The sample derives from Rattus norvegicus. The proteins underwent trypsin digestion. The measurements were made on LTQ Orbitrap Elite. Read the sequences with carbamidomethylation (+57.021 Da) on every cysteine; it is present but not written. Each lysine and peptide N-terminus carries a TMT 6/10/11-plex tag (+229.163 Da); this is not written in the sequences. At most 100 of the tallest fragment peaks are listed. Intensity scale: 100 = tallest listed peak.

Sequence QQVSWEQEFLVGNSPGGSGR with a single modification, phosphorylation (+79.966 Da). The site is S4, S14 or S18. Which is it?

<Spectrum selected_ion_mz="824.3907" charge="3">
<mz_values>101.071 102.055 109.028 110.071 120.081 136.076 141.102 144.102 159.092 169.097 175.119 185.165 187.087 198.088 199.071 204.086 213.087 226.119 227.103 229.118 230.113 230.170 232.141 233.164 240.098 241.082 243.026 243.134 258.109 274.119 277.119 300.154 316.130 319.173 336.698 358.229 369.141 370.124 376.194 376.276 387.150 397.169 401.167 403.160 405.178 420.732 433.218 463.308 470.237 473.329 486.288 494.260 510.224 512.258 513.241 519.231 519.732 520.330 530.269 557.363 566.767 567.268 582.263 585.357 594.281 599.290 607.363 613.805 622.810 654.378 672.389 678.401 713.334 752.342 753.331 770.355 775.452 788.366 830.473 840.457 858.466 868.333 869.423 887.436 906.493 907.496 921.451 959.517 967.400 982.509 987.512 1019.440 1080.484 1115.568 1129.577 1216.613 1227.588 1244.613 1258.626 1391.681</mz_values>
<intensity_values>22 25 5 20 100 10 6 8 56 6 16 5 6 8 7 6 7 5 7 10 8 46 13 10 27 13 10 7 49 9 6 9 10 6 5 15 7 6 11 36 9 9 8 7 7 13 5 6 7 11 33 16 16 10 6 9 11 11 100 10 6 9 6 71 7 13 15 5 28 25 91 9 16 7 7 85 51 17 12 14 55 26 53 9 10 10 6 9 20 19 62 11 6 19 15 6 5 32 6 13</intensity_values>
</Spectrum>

The evidence from y3 at 319.173, y4 at 376.194 and y6 at 530.269 fits S14 and not S18. The ion evidence from b4 at 672.389, b5 at 858.466 and b6 at 987.512 matches a modified S14 and not a modification on S4. S14 carries the modification: QQVSWEQEFLVGNS(+79.97)PGGSGR.

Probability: 0.99
Annotated peaks: y1 = 175.119, y2 = 232.141, y3 = 319.173, y4 = 376.194, y5 = 433.218, y6 = 530.269, y9 = 868.333, y10 = 967.400, y11 = 1080.484, b1 = 358.229, b2 = 486.288, b3 = 585.357, b4 = 672.389, b5 = 858.466, b6 = 987.512, b7 = 1115.568, b8 = 1244.613, b9 = 1391.681, y6-18 = 512.258, y6-17 = 513.241, y7-98 = 599.290, y8-98 = 713.334, y9-98 = 770.355, y10-98 = 869.423, y11-98 = 982.509, y12-98 = 1129.577, y13-98 = 1258.626, b4-18 = 654.378, b5-18 = 840.457, b8-17 = 1227.588, a3 = 557.363, a5 = 830.473, a6 = 959.517, a8 = 1216.613, internal EQ-28 = 230.113, internal EQ-18 = 240.098, internal EQ = 258.109, internal SW = 274.119, internal EF = 277.119, internal WE = 316.130, internal EQE-18 = 369.141, internal EQE = 387.150, internal SWE = 403.160, internal QEF = 405.178, imm(Q) = 101.071, imm(E) = 102.055, imm(F) = 120.081, imm(W) = 159.092, intact tag = 230.170